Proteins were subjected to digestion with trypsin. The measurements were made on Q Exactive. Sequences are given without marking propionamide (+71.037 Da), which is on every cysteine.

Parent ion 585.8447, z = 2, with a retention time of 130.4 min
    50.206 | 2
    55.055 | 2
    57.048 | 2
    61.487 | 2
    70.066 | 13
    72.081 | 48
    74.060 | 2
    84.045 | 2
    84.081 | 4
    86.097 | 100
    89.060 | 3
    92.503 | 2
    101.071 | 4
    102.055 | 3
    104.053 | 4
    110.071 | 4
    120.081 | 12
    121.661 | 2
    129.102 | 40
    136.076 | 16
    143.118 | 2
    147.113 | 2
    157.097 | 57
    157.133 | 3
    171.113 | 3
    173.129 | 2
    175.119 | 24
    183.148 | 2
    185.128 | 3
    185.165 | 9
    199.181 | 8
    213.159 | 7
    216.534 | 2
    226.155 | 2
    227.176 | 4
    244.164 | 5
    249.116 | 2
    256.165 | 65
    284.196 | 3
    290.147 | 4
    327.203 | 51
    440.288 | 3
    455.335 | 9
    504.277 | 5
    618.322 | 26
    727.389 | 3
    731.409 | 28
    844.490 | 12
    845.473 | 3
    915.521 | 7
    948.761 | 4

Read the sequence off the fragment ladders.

Neutral mass 1169.675 Da (precursor m/z 585.8447, 2+).

y ladder as read from the C-terminus, with water plus a proton (19.018) as the base:
y1 175.119: +156.101 = R
y2 290.147: +115.028 = D
y4 504.277: +214.130 = tentatively L/I + T, order unknown
y5 618.322: +114.045 = N
y6 731.409: +113.087 = L/I
y7 844.490: +113.081 = L/I
y8 915.521: +71.031 = A
Subtract the last y ion from the whole peptide (MH+): 255.16 = tentatively R + V, order unknown

b fragments, read from the N-terminus, starting with one proton (1.007):
b 157.097: +156.090 = tentatively R, or G + V, order unknown
b 256.165: +99.068 = V
b 327.203: +71.038 = A
b 440.288: +113.085 = L/I

Partial sequence: (156.090 Da)VALLN(214.130 Da)DR. Read L as L or I.

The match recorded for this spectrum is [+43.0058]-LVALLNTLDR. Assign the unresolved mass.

156.090: [+43.0058]-L, 156.090 by calculation
214.130: TL, 214.132 by calculation
Whole peptide: calculated 1169.677 Da, measured 1169.675.

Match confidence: 0.90
Explained peaks: 175.119: y1 | 290.147: y2 | 504.277: y4 | 618.322: y5 | 731.409: y6 | 844.490: y7 | 915.521: y8 | 157.097: b1 | 256.165: b2 | 327.203: b3 | 440.288: b4 | 129.102: a1 | 143.118: internal VA-28 | 157.133: internal AL-28 | 171.113: internal VA | 185.128: internal AL | 199.181: internal LL-28 | 227.176: internal LL | 284.196: internal VAL | 72.081: imm. V | 74.060: imm. T | 86.097: imm. L/I